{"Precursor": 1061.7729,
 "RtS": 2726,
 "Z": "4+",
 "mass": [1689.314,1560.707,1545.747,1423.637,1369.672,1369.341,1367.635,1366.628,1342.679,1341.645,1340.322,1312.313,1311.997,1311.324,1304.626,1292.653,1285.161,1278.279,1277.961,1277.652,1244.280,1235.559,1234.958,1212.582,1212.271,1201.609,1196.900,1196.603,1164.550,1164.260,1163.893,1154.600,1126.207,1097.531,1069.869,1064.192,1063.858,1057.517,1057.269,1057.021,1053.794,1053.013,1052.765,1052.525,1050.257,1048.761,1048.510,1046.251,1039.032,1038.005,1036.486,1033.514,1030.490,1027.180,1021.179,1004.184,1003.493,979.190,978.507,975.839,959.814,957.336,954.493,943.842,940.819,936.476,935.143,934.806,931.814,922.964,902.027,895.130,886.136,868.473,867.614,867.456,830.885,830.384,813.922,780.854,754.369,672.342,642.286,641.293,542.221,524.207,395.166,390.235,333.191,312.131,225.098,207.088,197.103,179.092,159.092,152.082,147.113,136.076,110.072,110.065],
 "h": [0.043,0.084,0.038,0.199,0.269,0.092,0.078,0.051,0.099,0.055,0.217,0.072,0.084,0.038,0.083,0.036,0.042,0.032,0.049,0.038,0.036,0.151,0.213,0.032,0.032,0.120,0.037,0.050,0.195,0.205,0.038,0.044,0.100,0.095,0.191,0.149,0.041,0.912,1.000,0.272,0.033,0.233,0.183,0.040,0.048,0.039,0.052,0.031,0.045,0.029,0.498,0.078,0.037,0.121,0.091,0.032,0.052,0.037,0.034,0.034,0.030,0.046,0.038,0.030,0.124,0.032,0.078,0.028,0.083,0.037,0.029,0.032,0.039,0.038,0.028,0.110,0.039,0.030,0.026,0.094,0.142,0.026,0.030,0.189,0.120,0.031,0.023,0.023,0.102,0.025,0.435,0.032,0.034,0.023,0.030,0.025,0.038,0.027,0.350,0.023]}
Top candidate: HSSTEVLLSVTGEQYGRPISGQKEVHGMAQPSQNNYWK via the M+1 peak
How sure: 85%
Lower-ranked matches: none
Molecular formula: C184H284N54O60S
Theoretical neutral mass: 4242.0553 Da
Intensity explained: 71%
Protein: Stromal cell-derived factor 2 (SDF2, Q99470)
Location: 152-189
Species: Homo sapiens
Neutral mass: 4243.062 Da (M+1 peak)
Order not shown by the fragments: G12-R17, P18-E24, P31-Y36
Labelled peaks: 110.072 imm. H | 136.076 imm. Y | 147.113 y1 | 159.092 imm. W | 197.103 a2 | 207.088 b2-H2O | 225.098 b2 | 312.131 b3 | 333.191 y2 | 395.166 b4-H2O | 524.207 b5-H2O | 542.221 b5 | 641.293 b6 | 754.369 b7 | 780.854 y13++ | 830.384 y14++ | 830.885 y14++ 13C | 867.456 b8 | 895.130 b25+++ | 922.964 b17++ | 936.476 b9-H2O | 940.819 b26+++ | 954.493 b9 | 959.814 b27+++ | 1003.493 b28+++ | 1027.180 b29+++ | 1030.490 y27+++ | 1036.486 y8 | 1057.021 p-H2O++++ | 1057.269 p-NH3++++ | 1057.517 p-NH3++++ 13C | 1064.192 y28+++ | 1069.869 b30+++ | 1126.207 y30+++ | 1154.600 b11 | 1163.893 y31+++ | 1164.550 y9 | 1201.609 y32+++ | 1235.559 y10 | 1277.652 y34+++ | 1292.653 b24++ | 1311.324 y35+++ | 1340.322 y36+++ | 1366.628 y11 | 1367.635 y11 13C | 1369.341 y37+++ | 1369.672 y37+++ 13C | 1423.637 y12 | 1560.707 y13

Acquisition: Origin (species): Homo sapiens. The enzyme used for digestion was trypsin. Precursors were fragmented using HCD.